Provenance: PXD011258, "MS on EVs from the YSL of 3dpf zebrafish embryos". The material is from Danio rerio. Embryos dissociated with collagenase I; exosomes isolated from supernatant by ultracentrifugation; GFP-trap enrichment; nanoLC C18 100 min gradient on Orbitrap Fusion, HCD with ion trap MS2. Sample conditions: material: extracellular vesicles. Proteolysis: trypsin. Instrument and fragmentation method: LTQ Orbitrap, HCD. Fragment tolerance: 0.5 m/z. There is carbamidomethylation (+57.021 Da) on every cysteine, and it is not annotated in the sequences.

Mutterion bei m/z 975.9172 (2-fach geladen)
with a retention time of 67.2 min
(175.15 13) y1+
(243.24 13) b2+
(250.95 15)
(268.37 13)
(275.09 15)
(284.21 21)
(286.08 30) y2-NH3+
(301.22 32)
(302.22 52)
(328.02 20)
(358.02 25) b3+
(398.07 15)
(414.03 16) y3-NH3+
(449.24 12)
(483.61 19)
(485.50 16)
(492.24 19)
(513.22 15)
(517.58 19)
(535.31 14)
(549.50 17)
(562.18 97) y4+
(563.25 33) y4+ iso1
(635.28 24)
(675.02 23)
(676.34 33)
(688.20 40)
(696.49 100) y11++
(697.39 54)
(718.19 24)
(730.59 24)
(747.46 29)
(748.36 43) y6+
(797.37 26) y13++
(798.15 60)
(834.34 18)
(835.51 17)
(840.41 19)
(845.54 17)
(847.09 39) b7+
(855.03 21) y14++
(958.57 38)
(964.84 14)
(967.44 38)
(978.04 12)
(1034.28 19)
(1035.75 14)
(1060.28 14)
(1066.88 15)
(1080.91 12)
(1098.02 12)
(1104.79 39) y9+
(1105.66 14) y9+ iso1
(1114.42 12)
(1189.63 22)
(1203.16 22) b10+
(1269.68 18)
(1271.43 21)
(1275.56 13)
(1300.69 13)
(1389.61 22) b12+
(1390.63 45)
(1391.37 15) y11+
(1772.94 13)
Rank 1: [+42.0106]-AEDSDMRNELADMQQR
Certainty: highly likely
Theoretical neutral mass: 1949.8207 Da; Error: -0.5 ppm; Matched intensity: 35%; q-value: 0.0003; Source protein: Synaptosomal-associated protein 25-A (snap25a, Q5TZ66); Location: 2-17; Precursor neutral mass: 1949.820 Da; Stretches of unproven order: A1-E2, S4-D5, M6-R7, N8-L10, A11-D12, M13-Q15